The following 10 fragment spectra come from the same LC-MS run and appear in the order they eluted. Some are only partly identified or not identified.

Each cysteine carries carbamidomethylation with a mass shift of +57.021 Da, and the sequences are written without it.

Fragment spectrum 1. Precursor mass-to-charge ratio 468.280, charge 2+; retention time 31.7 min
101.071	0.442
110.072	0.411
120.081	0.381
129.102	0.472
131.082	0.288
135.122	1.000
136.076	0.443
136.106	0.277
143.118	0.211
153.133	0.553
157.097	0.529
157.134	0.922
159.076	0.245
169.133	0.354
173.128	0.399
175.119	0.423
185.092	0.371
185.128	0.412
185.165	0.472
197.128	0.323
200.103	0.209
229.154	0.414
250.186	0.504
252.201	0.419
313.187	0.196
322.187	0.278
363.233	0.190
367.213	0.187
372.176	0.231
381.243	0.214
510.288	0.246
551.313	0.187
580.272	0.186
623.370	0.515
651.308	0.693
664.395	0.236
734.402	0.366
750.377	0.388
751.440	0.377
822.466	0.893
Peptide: IAQLEEVK[Label:13C(6)]
Conf.: almost certain, 99%
Monoisotopic mass: 934.5431 Da
Backbone bonds with an ion: 7 of 7
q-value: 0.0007
Fragment ions: Q immonium 101.07, y1-18 135.12, y1-17 136.11, y1 153.13, a2 157.13, b2 185.13, y2 252.20, b3 313.19, y3-18 363.23, y6-18^2 367.21, internal LEE 372.18, y3 381.24, y4 510.29, y5 623.37, y6-17 734.40, y7 822.47

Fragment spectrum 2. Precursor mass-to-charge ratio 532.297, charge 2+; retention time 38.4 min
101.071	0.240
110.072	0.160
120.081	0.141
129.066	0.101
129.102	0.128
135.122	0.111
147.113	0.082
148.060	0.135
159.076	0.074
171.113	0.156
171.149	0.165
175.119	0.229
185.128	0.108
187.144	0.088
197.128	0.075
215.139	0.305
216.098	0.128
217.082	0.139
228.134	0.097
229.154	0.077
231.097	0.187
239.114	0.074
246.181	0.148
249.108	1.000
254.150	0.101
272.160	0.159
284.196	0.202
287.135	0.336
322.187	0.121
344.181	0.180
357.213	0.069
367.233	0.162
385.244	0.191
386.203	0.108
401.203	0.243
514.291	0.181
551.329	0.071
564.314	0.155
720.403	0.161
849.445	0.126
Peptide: none found

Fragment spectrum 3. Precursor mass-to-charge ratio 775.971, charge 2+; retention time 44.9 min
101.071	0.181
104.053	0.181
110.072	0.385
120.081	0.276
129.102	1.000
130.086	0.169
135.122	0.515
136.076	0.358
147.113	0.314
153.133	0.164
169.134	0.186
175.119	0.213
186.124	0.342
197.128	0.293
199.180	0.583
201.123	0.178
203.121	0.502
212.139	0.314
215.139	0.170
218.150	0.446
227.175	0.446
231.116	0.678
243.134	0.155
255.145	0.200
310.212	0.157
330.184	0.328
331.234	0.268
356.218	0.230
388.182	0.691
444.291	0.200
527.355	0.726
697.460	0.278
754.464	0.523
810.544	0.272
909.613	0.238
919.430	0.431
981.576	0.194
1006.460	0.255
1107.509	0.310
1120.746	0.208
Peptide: GKSDPRVLGIPVIAK as its M+1 isotope
Conf.: highly likely, 90%
Monoisotopic mass: 1548.9352 Da
Backbone bonds with an ion: 9 of 14
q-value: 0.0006
Fragment ions: y1-18 129.10, y1-17 130.09, y1 147.11, b2 186.12, y2-17 201.12, y2 218.15, b3-18 255.15, internal IPV 310.21, y3 331.23, b4 388.18, y5 527.36, y7 697.46, y8 810.54, y9 909.61

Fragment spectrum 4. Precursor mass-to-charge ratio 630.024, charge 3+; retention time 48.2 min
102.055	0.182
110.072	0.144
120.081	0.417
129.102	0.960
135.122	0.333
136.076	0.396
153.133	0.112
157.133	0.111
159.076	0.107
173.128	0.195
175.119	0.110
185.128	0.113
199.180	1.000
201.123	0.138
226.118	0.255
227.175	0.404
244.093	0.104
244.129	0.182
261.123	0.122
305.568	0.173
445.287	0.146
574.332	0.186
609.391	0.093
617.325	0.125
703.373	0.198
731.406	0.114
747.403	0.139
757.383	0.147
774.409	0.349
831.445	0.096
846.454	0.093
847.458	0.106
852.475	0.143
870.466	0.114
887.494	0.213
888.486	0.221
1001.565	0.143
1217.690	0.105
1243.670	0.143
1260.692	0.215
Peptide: ILASDKPYILAEELR[Deamidated]R
Conf.: more likely than not, 80%
Could also be: ILASDKPYILAEELRR[Deamidated] [less likely, 5%]
The doubt is over which residue is modified.
Fragment ions (best match): E immonium 102.06, Y immonium 136.08, internal LA-28 157.13, internal AS 159.08, y1 175.12, internal LA 185.13, a2 199.18, b2 227.18, internal DK 244.13, internal PY 261.12, y3 445.29, y4 574.33, y5 703.37, y6-17 757.38, y6 774.41, y14^2 831.45, b8-18 870.47, y7 887.49, b8 888.49, b9 1001.57, y10-17 1243.67, y10 1260.69

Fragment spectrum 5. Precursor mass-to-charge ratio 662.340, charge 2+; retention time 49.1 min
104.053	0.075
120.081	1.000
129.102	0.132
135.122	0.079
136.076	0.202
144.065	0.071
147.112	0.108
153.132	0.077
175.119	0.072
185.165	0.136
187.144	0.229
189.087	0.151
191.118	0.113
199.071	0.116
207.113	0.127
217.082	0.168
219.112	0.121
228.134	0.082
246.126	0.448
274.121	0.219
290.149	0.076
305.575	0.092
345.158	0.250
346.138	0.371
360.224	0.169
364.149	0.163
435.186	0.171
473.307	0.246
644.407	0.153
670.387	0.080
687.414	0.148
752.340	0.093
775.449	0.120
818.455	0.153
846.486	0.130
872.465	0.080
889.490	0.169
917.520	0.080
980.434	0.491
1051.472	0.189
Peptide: DTFAAMGR[Deamidated]LNVK
Conf.: highly likely, 90%
Monoisotopic mass: 1322.6653 Da
Backbone bonds with an ion: 8 of 11
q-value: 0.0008
Fragment ions: M immonium 104.05, F immonium 120.08, y1-18 129.10, y1 147.11, a2 189.09, internal FA-28 191.12, b2-18 199.07, b2 217.08, internal FA 219.11, internal LN 228.13, internal AAM 274.12, internal FAA 290.15, b3-18 346.14, y3 360.22, b3 364.15, b4 435.19, y4 473.31, y6-17 670.39, y6 687.41, y7 818.46, y8-17 872.47, y8 889.49

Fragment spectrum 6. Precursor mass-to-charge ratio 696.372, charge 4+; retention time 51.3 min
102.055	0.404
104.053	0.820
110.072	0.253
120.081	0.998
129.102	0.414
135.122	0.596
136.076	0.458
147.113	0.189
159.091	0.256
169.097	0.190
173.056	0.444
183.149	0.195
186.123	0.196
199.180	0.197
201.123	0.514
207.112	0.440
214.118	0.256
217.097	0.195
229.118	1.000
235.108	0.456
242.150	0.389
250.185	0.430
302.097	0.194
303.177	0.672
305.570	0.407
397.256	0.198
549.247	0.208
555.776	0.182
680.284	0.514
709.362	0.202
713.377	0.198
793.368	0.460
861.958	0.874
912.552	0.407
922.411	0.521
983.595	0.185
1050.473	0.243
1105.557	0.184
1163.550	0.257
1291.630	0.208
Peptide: DGEPLKQTTRVN[Deamidated]VEETATSTILHIK as its M+1 isotope
Conf.: more likely than not, 70%
Could also be: DGEPLKQ[Deamidated]TTRVNVEETATSTILHIK as its M+1 isotope [less likely, 15%]
Fragment ions (best match): E immonium 102.06, H immonium 110.07, y1-18 129.10, y1 147.11, b2 173.06, b3 302.10, y3 397.26, y8 912.55, y9 983.60

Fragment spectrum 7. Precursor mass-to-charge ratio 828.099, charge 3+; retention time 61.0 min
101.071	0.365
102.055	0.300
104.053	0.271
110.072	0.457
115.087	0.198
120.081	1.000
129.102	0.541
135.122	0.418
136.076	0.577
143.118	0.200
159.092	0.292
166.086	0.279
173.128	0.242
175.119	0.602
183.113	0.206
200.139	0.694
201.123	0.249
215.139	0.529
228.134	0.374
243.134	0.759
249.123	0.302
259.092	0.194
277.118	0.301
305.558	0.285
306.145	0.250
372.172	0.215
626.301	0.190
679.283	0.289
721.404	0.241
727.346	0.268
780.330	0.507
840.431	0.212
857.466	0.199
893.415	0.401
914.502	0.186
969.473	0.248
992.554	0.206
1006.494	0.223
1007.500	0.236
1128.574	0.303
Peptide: ERIAELLGMDLASLEITAHNER as its M+1 isotope
Conf.: highly likely, 90%
Monoisotopic mass: 2480.2693 Da
Backbone bonds with an ion: 6 of 21
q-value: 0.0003
Fragment ions: a1 102.06, M immonium 104.05, H immonium 110.07, y1 175.12, y5 626.30, y6 727.35, y7 840.43, y8 969.47, b10 1128.57

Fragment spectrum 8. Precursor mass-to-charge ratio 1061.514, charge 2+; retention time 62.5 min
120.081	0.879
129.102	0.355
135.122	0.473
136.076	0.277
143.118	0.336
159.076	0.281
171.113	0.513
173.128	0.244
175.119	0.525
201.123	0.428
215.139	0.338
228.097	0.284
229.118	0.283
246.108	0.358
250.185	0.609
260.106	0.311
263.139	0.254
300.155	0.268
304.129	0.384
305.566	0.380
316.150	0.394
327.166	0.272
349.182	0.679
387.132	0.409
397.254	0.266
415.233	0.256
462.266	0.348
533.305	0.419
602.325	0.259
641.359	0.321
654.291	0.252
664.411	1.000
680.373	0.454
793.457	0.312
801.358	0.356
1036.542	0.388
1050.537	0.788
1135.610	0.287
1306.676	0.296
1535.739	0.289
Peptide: SASIDLNDGNVQDIFALSSR
Conf.: highly likely, 90%
Monoisotopic mass: 2121.0338 Da
Backbone bonds with an ion: 12 of 19
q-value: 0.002
Cleavage: one end was not made by the enzyme
Fragment ions: F immonium 120.08, b2 159.08, y1 175.12, b3-18 228.10, b3 246.11, internal SID 316.15, y3 349.18, y4 462.27, y5 533.31, y6 680.37, y7 793.46, y9 1036.54, y10 1135.61, y12 1306.68, y14 1535.74

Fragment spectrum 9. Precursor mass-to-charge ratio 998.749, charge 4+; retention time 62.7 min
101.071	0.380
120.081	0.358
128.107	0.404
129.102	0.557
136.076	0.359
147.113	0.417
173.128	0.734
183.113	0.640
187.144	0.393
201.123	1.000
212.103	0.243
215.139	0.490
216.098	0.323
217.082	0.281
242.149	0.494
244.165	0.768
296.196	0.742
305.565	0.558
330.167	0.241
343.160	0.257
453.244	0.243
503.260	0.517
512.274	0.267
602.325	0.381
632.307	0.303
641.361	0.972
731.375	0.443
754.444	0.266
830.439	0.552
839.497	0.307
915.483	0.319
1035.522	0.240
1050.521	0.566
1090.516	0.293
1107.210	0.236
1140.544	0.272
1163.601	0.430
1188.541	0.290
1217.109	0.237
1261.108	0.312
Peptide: VTLTDVSQTSASLMWEKPEHDGGSRILGYVVEMQPK as its M+3 isotope
Conf.: about even, 60%
Could also be: VTLTDVSQ[Deamidated]TSASLMWEKPEHDGGSRILGYVVEMQPK as its M+2 isotope [less likely, 30%]
Either deamidation, or the instrument picked a heavier isotope.
Fragment ions (best match): Q immonium 101.07, y1-18 129.10, Y immonium 136.08, y1 147.11, a2 173.13, b2-18 183.11, internal TL-28 187.14, b2 201.12, internal TL 215.14, internal SQ 216.10, internal TD 217.08, y2 244.17, b3-18 296.20, internal LTD 330.17, y4 503.26, b5-18 512.27, y5 632.31, y6 731.38, y7 830.44, y9 1050.52, y10 1163.60

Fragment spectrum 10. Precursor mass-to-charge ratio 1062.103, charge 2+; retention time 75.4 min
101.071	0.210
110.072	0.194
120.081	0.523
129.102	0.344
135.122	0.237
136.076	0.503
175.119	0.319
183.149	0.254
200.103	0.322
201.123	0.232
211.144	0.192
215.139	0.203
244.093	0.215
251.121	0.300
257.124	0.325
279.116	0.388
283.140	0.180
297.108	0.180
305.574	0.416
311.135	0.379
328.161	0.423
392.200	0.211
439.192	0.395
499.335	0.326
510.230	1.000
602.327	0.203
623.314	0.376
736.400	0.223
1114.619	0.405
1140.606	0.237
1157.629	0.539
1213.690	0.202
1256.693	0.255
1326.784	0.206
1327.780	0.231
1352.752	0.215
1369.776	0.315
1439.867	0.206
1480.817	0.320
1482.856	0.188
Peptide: QAGAQALILVGLERVAN[Deamidated]LER as its M+1 isotope
Conf.: more likely than not, 80%
Fragment ions: a1 101.07, y1 175.12, b2 200.10, b3 257.12, b4-17 311.14, b4 328.16, b5-17 439.19, b6-17 510.23, b7-17 623.31, b8-17 736.40, y10-17 1140.61, y10 1157.63, y11 1256.69, y12-17 1352.75, y12 1369.78, y13 1482.86

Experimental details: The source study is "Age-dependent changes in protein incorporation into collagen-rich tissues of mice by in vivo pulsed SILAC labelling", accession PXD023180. Organism: Mus musculus. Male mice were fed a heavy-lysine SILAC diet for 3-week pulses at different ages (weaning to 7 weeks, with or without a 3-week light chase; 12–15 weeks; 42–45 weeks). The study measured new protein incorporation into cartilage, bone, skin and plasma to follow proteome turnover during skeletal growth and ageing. The sample: treatment: pulsed SILAC heavy lysine diet. The proteins underwent trypsin digestion. How were the ions fragmented? By HCD.